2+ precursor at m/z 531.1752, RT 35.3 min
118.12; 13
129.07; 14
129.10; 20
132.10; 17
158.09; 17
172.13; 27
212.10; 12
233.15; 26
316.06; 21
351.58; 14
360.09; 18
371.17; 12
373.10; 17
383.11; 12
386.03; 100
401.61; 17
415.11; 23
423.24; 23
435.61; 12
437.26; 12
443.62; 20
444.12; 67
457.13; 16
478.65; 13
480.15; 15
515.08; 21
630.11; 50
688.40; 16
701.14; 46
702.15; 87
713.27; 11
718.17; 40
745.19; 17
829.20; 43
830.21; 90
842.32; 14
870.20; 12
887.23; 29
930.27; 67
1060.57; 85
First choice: CAACCDDM[Oxidation]TL
Match confidence: possible
Observed mass: 1060.336 Da
Matched peaks:
  132.10 y1
  233.15 y2
  829.20 b8

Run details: Organism(s): Homo sapiens. Sample details: material: primary tumor tissue (rectum); clinical group: rectum adenocarcinoma; extract: HLA class I peptides (W6/32 immunoprecipitation). No protease digestion was performed before the peptides were measured. Measurements were performed with Orbitrap Ascend as the instrument.